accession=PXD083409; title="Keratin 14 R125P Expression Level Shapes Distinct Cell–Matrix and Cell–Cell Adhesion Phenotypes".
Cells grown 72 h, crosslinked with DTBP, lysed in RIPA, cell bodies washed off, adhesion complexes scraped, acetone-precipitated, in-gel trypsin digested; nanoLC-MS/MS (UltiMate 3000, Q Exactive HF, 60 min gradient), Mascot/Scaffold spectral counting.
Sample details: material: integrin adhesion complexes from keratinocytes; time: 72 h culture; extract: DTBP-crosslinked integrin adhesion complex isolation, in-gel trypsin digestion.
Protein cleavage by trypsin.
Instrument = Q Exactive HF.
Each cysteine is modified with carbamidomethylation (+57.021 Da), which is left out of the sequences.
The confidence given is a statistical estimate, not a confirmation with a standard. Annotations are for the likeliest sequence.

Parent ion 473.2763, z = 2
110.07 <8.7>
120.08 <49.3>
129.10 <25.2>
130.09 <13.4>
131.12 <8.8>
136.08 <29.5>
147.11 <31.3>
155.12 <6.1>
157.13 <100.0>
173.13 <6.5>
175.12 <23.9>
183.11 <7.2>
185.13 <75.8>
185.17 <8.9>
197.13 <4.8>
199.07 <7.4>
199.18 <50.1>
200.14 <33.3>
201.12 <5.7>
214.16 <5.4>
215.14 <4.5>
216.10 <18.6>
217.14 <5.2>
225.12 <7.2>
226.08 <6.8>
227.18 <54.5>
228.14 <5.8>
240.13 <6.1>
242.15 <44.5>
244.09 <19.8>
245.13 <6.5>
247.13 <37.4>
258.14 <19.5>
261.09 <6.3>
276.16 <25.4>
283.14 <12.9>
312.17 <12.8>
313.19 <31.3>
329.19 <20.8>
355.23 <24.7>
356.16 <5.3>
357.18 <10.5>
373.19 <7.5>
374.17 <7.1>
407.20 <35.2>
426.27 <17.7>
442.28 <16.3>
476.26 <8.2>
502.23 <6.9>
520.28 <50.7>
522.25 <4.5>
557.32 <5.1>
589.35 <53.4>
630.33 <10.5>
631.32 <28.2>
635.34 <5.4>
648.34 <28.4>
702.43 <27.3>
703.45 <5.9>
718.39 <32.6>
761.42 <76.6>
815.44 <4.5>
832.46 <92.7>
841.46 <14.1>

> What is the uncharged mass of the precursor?
In daltons, 944.538, from (m/z − 1.00728) × 2.

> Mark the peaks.
129.10: y1-18; 130.09: y1-17; 147.11: y1; 157.13: a2; 185.13: b2; 214.16: internal-LQ-28; 217.14: internal-LM-28; 242.15: internal-LQ; 245.13: internal-LM; 258.14: y2-18; 261.09: internal-ME; 276.16: y2; 313.19: internal-ALQ; 355.23: internal-LQL; 356.16: internal-LME-18; 373.19: internal-QLM; 374.17: internal-LME; 407.20: y3; 426.27: b4; 520.28: y4; 630.33: y5-18; 631.32: y5-17; 648.34: y5; 761.42: y6; 815.44: y7-17; 832.46: y7

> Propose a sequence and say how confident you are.
- IALQLMEK: 0.99

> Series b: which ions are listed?
b2 and b4.